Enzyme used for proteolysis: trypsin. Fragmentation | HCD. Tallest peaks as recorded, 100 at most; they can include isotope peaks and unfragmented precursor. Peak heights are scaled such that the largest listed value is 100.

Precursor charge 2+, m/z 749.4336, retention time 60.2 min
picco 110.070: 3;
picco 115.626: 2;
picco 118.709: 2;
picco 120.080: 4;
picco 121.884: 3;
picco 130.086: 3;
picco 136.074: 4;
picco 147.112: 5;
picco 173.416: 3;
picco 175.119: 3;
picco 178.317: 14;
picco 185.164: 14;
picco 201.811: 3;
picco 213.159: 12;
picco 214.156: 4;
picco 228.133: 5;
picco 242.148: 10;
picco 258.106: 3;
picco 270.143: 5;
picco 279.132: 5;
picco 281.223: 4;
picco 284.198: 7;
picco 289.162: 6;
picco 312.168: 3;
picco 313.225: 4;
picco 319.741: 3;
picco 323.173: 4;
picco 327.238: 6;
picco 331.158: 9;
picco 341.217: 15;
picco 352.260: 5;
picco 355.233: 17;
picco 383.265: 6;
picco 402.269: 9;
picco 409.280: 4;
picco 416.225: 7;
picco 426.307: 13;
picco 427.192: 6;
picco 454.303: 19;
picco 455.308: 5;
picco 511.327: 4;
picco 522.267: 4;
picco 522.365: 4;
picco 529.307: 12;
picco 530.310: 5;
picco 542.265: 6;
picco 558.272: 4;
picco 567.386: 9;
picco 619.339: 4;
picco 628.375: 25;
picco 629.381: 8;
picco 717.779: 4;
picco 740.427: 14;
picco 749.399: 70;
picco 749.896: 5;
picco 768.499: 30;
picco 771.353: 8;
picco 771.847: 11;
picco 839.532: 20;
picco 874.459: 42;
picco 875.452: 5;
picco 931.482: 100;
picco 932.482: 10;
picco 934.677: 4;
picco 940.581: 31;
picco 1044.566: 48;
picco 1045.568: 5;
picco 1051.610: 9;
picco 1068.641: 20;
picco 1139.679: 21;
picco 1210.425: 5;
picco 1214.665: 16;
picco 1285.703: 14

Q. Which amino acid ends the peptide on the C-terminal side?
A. Lysine (K).

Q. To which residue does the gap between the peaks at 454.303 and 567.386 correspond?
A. The difference is 113.083, which corresponds to leucine or isoleucine (L/I), residue mass 113.084.

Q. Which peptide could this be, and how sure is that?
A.
#1 VLAGLLGPSAQGSVTK | 99%

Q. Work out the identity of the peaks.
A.
y1-NH3: 130.086
y1: 147.112
a2: 185.164
b2: 213.159
internal-LAG: 242.148
b3: 284.198
a4: 313.225
b4: 341.217
internal-LAGL: 355.233
a5: 426.307
b5: 454.303
b5 M+1: 455.308
b6: 567.386
y6: 619.339
p-H2O²⁺: 740.427
y9: 874.459
y10: 931.482
y10 M+1: 932.482
y11: 1044.566
y11 M+1: 1045.568
y13: 1214.665
y14: 1285.703

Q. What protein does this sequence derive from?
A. Putative methyltransferase-domain containing protein (AAT19DRAFT_9455, A0A2T0A283, Rhodotorula toruloides), residues 103 to 118; it is shared, with other genes numbering 1.

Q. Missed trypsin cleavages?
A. Zero missed sites.

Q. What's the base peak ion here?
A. The ion y10 gives the peak at m/z 931.482; it corresponds to the last 10 residues (GPSAQGSVTK), charge 1+.